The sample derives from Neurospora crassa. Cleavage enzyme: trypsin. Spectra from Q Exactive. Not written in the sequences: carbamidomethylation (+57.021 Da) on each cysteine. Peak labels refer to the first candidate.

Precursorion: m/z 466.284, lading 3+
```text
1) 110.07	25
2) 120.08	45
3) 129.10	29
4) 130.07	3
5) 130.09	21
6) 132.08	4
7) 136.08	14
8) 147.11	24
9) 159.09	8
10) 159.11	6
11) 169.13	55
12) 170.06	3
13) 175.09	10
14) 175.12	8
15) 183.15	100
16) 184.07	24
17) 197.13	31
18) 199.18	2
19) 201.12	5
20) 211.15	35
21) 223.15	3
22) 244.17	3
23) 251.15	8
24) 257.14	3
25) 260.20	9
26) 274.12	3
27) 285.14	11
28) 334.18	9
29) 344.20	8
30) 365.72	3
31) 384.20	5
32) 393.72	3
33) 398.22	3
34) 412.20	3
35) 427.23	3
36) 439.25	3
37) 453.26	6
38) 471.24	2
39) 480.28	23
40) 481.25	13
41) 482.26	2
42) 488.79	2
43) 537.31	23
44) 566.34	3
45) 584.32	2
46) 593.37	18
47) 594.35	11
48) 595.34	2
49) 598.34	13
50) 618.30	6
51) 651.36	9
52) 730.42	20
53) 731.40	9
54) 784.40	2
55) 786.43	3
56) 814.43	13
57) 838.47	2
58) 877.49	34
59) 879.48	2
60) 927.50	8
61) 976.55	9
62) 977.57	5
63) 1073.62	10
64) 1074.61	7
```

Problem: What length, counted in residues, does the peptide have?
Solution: It has 12 residues.

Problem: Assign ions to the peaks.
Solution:
- 147.11: y1+ +K
- 260.20: y2+ +L
- 480.28: y4+ +GY
- 593.37: y5+ +I
- 730.42: y6+ +H
- 365.72: y6++
- 877.49: y7+ +F
- 439.25: y7++
- 976.55: y8+ +V
- 488.79: y8++
- 1073.62: y9+ +P
- 537.31: y9++
- 211.15: b2+ +LP
- 129.10: y1-H2O+
- 130.09: y1-NH3+
- 183.15: a2+
- 169.13: int(PV-CO)
- 197.13: int(PV)
- 223.15: int(HI-CO)
- 251.15: int(HI)
- 257.14: int(FH-CO)
- 285.14: int(FH)
- 334.18: int(IGY)
- 344.20: int(PVF)
- 398.22: int(FHI)
- 471.24: int(HIGY)
- 481.25: int(PVFH)
- 651.36: int(PVFHIG)
- 110.07: imm. H
- 120.08: imm. F
- 136.08: imm. Y

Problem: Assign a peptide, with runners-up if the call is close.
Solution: {"LPLPVFHIGYLK": "very high, 99%"}

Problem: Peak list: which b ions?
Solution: b2.